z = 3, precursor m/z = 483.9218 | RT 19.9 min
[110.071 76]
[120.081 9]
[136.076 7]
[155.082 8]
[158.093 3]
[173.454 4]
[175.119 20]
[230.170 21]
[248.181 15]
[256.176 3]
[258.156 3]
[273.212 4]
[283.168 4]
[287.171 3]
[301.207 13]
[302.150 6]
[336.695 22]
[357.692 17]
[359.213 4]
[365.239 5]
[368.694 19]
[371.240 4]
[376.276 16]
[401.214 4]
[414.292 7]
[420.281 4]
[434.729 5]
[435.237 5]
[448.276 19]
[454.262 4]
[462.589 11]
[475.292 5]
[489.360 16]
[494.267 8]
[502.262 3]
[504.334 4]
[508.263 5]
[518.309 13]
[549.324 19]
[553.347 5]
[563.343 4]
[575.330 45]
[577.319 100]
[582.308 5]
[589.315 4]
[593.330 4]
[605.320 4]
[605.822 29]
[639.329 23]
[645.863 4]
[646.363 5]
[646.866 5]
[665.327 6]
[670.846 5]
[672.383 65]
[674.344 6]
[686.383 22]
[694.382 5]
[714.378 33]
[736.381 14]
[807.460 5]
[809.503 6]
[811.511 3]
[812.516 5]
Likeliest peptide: (+229.16)-AFEHPGFIM(+15.99)R
Confidence: 99%
Other contenders: -
PTMs: a TMT 6/10/11-plex tag on the N-terminus and oxidation on M9 | Theoretical neutral mass: 1448.7437 Da | Precursor mass error: -0.1 ppm | Bonds covered: 8 of 9 | Order taken from the database: I8-M9
Peak assignments: 110.071 immonium H, 120.081 immonium F, 155.082 internal PG, 158.093 y1-NH3, 175.119 y1, 230.170 whole tag, 258.156 y2-CH4SO, 273.212 a1, 301.207 b1, 302.150 internal PGF, 336.695 y6-CH4SO 2+, 357.692 b4 2+, 368.694 y6 2+, 371.240 y3-CH4SO, 420.281 a2, 434.729 b6 2+, 435.237 y3, 448.276 b2, 462.589 parent-CH4SO 3+, 508.263 b7 2+, 518.309 y4-CH4SO, 549.324 a3, 575.330 y5-CH4SO, 577.319 b3, 582.308 y4, 639.329 y5, 672.383 y6-CH4SO, 686.383 a4, 714.378 b4, 736.381 y6

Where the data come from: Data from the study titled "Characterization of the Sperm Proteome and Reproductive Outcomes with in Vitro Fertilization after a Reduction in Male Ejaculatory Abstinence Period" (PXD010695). Biological source: Homo sapiens. Conditions of this sample: material: sperm from semen; clinical group: normal. Protein digestion was performed with trypsin. Peptides were fragmented with HCD and the spectra were recorded on Orbitrap Fusion.